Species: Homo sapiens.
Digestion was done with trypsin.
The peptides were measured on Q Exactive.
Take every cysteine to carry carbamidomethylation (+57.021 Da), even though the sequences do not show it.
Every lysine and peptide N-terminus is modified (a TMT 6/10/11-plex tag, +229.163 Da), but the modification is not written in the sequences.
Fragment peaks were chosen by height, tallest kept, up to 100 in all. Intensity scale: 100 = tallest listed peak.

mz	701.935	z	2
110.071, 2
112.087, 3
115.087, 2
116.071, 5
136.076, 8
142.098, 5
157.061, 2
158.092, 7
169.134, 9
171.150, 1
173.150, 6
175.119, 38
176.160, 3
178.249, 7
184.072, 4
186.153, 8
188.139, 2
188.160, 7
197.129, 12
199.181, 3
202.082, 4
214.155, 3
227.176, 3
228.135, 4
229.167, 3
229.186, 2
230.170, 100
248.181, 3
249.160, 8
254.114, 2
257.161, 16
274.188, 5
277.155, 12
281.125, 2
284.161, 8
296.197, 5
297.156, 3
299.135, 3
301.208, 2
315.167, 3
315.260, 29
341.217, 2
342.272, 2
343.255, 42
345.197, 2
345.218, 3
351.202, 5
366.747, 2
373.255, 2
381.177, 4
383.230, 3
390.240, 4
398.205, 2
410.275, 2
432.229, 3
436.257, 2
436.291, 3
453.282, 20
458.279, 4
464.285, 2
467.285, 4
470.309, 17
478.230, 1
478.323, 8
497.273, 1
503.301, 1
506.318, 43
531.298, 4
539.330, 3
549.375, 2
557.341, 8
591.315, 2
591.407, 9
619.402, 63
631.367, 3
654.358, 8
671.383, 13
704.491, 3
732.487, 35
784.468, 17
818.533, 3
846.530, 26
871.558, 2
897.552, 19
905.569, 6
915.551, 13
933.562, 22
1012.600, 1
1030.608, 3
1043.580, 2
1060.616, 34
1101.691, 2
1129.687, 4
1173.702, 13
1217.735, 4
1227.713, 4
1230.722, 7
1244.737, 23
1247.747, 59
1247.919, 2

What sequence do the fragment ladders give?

The precursor ion at m/z 701.935 carries charge 2+, so its neutral mass is 1401.855 Da.

The y ladder begins at 19.018 (water plus a proton) and is read from the C-terminus:
y1 175.119: +156.101 = R
y2 274.188: +99.069 = V
y3 373.255: +99.067 = V
y4 470.309: +97.054 = P
y5 557.341: +87.032 = S
y6 671.383: +114.042 = N
y7 784.468: +113.085 = L/I
y8 897.552: +113.084 = L/I
y9 1060.616: +163.064 = Y
How far from the last y ion to MH+? 342.25 = L/I with the terminal +229.16

b series from the N-terminal end, starting value H+ (1.007):
b1 343.255: +342.248 = L/I with the terminal +229.16
b2 506.318: +163.063 = Y
b3 619.402: +113.084 = L/I
b4 732.487: +113.085 = L/I
b5 846.530: +114.043 = N
b6 933.562: +87.032 = S
b7 1030.608: +97.046 = P
b8 1129.687: +99.079 = V
Gap from the last b ion to MH+ - H2O: 255.17 = a gap (could be R + V, in either order)

Peptide: LYLINSPVVR | calculated mass: 1401.855 Da. The masses do not tell L from I, so that choice is not read from the ladders.

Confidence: 0.99
Identified fragments:
m/z 112.087: immonium R-17
m/z 136.076: immonium Y
m/z 158.092: y1-17
m/z 169.134: int PV-28
m/z 175.119: y1
m/z 184.072: int NS-18
m/z 197.129: int PV
m/z 199.181: int LI-28
m/z 202.082: int NS
m/z 227.176: int LI
m/z 228.135: int IN
m/z 230.170: tag ion
m/z 249.160: int YL-28
m/z 257.161: y2-17
m/z 274.188: y2
m/z 277.155: int YL
m/z 281.125: int NSP-18
m/z 284.161: int SPV
m/z 296.197: int PVV
m/z 297.156: int INS-18
m/z 299.135: int NSP
m/z 315.167: int INS
m/z 315.260: a1
m/z 341.217: int LIN
m/z 343.255: b1
m/z 373.255: y3
m/z 383.230: int SPVV
m/z 390.240: int YLI
m/z 398.205: int NSPV
m/z 453.282: y4-17
m/z 470.309: y4
m/z 478.323: a2
m/z 506.318: b2
m/z 539.330: y5-18
m/z 557.341: y5
m/z 591.407: a3
m/z 619.402: b3
m/z 654.358: y6-17
m/z 671.383: y6
m/z 704.491: a4
m/z 732.487: b4
m/z 784.468: y7
m/z 818.533: a5
m/z 846.530: b5
m/z 897.552: y8
m/z 905.569: a6
m/z 915.551: b6-18
m/z 933.562: b6
m/z 1012.600: b7-18
m/z 1030.608: b7
m/z 1043.580: y9-17
m/z 1060.616: y9
m/z 1101.691: a8
m/z 1129.687: b8